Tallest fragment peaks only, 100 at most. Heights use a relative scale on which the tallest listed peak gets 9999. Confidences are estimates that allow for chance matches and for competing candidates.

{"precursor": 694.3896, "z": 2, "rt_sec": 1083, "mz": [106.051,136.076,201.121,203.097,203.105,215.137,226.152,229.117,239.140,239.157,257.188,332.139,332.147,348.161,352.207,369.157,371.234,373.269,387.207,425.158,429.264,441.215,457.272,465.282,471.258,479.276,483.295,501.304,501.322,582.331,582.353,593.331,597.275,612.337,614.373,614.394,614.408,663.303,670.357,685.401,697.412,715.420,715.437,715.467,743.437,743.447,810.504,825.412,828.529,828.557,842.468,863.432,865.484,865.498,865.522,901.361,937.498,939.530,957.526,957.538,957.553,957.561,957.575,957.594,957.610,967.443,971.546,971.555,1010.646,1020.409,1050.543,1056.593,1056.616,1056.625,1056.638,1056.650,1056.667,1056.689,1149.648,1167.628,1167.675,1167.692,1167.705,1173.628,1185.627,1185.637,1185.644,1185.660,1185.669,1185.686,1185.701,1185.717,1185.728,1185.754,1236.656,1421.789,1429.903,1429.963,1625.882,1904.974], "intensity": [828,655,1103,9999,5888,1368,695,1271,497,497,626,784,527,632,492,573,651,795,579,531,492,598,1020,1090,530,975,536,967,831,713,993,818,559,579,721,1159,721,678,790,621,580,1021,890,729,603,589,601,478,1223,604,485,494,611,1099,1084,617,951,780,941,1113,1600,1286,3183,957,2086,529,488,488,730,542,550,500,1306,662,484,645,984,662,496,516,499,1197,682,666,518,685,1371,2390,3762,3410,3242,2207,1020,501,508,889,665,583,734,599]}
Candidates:
* LTGKTITLEVEPS | confident
Formula: C61H106N14O22
Calculated mass: 1386.7606 Da
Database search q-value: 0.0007
Ions assigned:
106.051 y1 +S
203.105 y2 +P
332.147 y3 +E
1173.628 y11
215.137 b2 +LT
501.304 b5 +GKT
614.394 b6 +I
715.437 b7 +T
828.529 b8 +L
957.561 b9 +E
479.276 b9^2+
1056.625 b10 +V
1185.669 b11 +E
593.331 b11^2+
483.295 b5-H2O
697.412 b7-H2O
810.504 b8-H2O
939.530 b9-H2O
1167.675 b11-H2O
685.401 prec-H2O^2+
429.264 int. TITL
457.272 int. ITLE

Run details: The analysed material came from Homo sapiens. Sample details: run type: fraction series; strain: IHW09031; material: HLA-homozygous B lymphoblastoid cells; medium: RPMI with 15% fetal bovine serum and sodium pyruvate; extract: HLA-DQ-bound peptides (SPVL3 antibody affinity eluate); fraction: RP-HPLC fraction 20. Protease: none. MS used: TripleTOF 5600.